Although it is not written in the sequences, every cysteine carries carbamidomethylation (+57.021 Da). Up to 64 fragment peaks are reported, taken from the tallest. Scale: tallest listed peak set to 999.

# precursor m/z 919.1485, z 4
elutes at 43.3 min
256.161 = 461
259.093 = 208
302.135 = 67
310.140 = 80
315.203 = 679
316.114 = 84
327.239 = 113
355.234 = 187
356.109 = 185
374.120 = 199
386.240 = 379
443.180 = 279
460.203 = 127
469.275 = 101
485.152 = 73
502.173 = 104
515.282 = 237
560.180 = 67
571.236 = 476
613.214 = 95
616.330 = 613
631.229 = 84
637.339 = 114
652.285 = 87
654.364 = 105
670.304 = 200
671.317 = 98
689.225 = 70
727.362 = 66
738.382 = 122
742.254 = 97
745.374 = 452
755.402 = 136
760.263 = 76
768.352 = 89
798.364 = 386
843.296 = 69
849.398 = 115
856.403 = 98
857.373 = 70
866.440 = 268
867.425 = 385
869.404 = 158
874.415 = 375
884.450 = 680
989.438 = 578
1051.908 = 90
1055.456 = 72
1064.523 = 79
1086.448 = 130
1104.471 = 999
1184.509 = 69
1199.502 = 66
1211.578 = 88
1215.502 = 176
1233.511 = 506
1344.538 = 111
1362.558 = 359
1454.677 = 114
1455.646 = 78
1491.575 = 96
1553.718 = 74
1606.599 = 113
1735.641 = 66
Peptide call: AAIVNGQTEPTEDQVQAGEEDEEEDDEETEAAPK
Confidence: 0.99
Modifications: none; Chemical formula: C148H229N39O70; Calculated mass: 3672.5558 Da; Precursor mass error: +2.5 ppm; Bonds covered: 22 of 33; Protein: Nucleosome assembly protein (SMACR_04506, A0A8S9A309); Residues: 233-266; Precursor neutral mass: 3672.565 Da; Order taken from the database: A1-I3, G6-Q7, P10-E12, D13-Q14, Q16-E19, A32-K34
Peak annotations: 256.161 -> b3 | 259.093 -> int. EE | 302.135 -> int. TEA | 315.203 -> y3 | 316.114 -> int. GEE | 327.239 -> a4 | 355.234 -> b4 | 356.109 -> int. EED-H2O | 374.120 -> int. EED | 386.240 -> y4 | 443.180 -> int. PTED | 469.275 -> b5 | 515.282 -> y5 | 571.236 -> int. PTEDQ | 616.330 -> y6 | 637.339 -> b7-NH3 | 654.364 -> b7 | 670.304 -> int. PTEDQV | 727.362 -> y7-H2O | 738.382 -> b8-NH3 | 745.374 -> y7 | 755.402 -> b8 | 856.403 -> y8-H2O | 857.373 -> y8-NH3 | 866.440 -> b9-H2O | 867.425 -> b9-NH3 | 874.415 -> y8 | 884.450 -> b9 | 989.438 -> y9 | 1051.908 -> y19-H2O 2+ | 1064.523 -> b11-H2O | 1086.448 -> y10-H2O | 1104.471 -> y10 | 1211.578 -> b12 | 1215.502 -> y11-H2O | 1233.511 -> y11 | 1344.538 -> y12-H2O | 1362.558 -> y12 | 1454.677 -> b14 | 1491.575 -> y13 | 1553.718 -> b15 | 1606.599 -> y14 | 1735.641 -> y15

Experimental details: Species sampled: Sordaria macrospora. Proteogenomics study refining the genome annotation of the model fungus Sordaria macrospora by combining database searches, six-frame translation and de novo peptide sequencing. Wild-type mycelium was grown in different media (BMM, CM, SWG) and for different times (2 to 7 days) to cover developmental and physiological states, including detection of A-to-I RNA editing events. Conditions of this sample: strain: R19027 (wild type); genotype: wild type; genome: PRJNA391581; material: mycelium; time: 7 days; medium: BMM liquid medium; method: trypsin digestion, pH 8. Digested with trypsin.